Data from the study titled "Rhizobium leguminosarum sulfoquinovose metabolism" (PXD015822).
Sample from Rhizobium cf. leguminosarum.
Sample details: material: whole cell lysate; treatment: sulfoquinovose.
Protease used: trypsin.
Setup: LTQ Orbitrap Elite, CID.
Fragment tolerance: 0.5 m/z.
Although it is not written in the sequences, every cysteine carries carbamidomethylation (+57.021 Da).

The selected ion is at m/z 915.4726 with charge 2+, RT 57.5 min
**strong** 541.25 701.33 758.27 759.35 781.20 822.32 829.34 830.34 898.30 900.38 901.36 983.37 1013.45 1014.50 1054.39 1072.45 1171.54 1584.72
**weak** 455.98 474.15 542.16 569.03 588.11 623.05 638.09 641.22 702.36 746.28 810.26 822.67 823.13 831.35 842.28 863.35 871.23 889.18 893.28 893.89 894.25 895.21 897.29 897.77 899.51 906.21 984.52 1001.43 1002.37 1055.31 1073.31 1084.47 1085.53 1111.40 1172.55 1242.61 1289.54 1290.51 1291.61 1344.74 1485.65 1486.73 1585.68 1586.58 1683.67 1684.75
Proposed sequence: SVAGGDTASALAAGCPVVVK
Posterior probability: 99%
Mods: only the fixed ones
Chemical formula: C77H132N22O27S
Theoretical neutral mass: 1828.9353 Da
Error: -2.5 ppm
Share of listed intensity explained: 68%
Cleavages seen: 13 of 19
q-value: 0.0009
Marked peaks:
y5: 541.25
y6: 701.33
y7: 758.27
y8: 829.34
y9: 900.38
y10: 1013.45
y11: 1084.47
y12: 1171.54
y13: 1242.61
y18^2: 822.32
b7: 588.11
b9: 746.28
b12: 1001.43
b13: 1072.45
b15: 1289.54
b17: 1485.65
b18: 1584.72
b19: 1683.67
b8-H2O: 641.22
b12-H2O: 983.37
b13-H2O: 1054.39
b14-H2O: 1111.40
precursor-H2O^2: 906.21
y5 isotope: 542.16
y6 isotope: 702.36
y7 isotope: 759.35
y8 isotope: 830.34
b12-H2O isotope: 984.52
y10 isotope: 1014.50
b13-H2O isotope: 1055.31
b13 isotope: 1073.31
y11 isotope: 1085.53
y12 isotope: 1172.55
b15 isotope: 1290.51
b17 isotope: 1486.73
b18 isotope: 1585.68
b19 isotope: 1684.75